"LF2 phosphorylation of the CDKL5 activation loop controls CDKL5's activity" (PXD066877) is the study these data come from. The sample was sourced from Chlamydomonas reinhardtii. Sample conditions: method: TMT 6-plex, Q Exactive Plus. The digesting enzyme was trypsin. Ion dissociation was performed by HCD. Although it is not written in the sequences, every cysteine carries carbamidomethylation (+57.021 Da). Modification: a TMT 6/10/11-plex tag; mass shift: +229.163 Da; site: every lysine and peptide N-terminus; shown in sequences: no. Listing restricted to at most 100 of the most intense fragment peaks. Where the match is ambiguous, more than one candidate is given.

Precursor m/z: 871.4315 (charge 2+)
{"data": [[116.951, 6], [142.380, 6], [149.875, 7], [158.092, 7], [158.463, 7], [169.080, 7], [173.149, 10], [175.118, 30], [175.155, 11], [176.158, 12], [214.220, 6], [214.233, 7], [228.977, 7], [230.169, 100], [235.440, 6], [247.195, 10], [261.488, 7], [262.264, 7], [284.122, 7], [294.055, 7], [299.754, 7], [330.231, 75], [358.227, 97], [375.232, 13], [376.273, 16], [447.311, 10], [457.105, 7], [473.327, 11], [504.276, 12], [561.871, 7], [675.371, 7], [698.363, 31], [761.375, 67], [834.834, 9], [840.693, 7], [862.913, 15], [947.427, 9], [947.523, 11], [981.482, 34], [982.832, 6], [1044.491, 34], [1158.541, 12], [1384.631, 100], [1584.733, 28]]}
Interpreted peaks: 175.118 is y1 | 375.232 is y3 | 504.276 is y4 | 761.375 is y6 | 1044.491 is y9 | 1158.541 is y10 | 1384.631 is y12 | 358.227 is b1 | 698.363 is b4 | 981.482 is b7 | 158.092 is y1-NH3 | 330.231 is a1 | 862.913 is precursor-NH3^2 | 284.122 is internal-PAD | 230.169 is cleaved tag
Sequences that fit:
  QPENPADQEESLR: 99%
Modified residues: only the fixed ones
Formula: C69[13C]4H117N20[15N]O28
Theoretical neutral mass: 1740.8481 Da
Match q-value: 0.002
Protein match: EF-hand domain-containing protein (CHLRE_03g178350v5, A0A2K3DXK0)
Location: 83-95
Neutral mass: 1740.848 Da